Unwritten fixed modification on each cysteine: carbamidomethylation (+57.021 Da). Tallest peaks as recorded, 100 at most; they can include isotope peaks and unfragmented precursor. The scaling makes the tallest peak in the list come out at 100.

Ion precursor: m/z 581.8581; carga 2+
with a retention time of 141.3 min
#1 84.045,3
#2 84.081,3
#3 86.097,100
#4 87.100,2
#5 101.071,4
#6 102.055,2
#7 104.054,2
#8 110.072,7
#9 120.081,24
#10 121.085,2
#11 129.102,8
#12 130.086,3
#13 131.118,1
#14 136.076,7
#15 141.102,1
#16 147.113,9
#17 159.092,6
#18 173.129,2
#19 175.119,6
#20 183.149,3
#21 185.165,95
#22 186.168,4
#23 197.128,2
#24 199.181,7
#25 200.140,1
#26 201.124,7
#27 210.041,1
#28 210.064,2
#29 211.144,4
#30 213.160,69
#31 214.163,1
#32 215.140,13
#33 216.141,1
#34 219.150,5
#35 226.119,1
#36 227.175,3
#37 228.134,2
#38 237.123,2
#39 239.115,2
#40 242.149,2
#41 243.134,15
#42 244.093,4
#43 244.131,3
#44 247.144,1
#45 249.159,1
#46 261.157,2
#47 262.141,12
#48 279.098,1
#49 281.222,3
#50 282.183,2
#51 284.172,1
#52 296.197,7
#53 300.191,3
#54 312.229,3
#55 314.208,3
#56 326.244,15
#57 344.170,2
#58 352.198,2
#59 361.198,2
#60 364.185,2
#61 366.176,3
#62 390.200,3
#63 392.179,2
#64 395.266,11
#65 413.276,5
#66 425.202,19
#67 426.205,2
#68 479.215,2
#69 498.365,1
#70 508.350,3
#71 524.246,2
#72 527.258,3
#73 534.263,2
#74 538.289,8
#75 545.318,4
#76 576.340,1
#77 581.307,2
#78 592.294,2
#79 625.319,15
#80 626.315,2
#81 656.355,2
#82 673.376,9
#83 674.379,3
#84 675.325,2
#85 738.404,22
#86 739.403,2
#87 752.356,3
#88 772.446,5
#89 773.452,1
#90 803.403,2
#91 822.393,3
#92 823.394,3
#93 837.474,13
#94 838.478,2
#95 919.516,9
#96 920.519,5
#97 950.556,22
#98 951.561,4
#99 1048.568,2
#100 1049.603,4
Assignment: IVLVLSLYDK (very high, 99%)
Mods: none
Elemental formula: C56H95N11O15
Calculated monoisotopic mass: 1161.7009 Da
Error: +0.6 ppm
Intensity explained: 67%
Bond coverage: 8 of 9
Source protein: Acyl carrier protein (ndab-1, Q9U241)
Protein's organism: Caenorhabditis elegans
Order not fixed by the main ion series: I1-V2
Identified fragments: y1 (147.113) | y2 (262.141) | y3 (425.202) | y4 (538.289) | y5 (625.319) | y6 (738.404) | y7 (837.474) | y8 (950.556) | b2 (213.160) | b3 (326.244) | y1-H2O (129.102) | y1-NH3 (130.086) | y2-H2O (244.131) | a2 (185.165) | int. LS-CO (173.129) | int. LS (201.124) | int. YD (279.098) | int. VLS-H2O (282.183) | int. LSL-H2O (296.197) | int. VLS (300.191) | int. VLV (312.229) | int. LSL (314.208) | int. SLY (364.185) | int. LYD (392.179) | int. LVLS (413.276) | int. SLYD (479.215) | immonium K-NH3 (84.081) | immonium L/I (86.097) | immonium Y (136.076) | immonium L/I M+1 (87.100) | a2 M+1 (186.168) | b2 M+1 (214.163) | y3 M+1 (426.205) | y6 M+1 (739.403) | y7 M+1 (838.478) | y8 M+1 (951.561)
Further peaks fit a co-eluting peptide: DLHASLDAVFGGNWNK, charge 3, m/z 581.96; its peaks: y2 (261.157) | b3 (366.176) | b5 (524.246) | y6 (675.325) | b7 (752.356) | y7 (822.393) | b8 (823.394)

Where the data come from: The study covers Caenorhabditis elegans and Homo sapiens. The peptides result from digestion with trypsin. Acquisition: HCD on Q Exactive HF.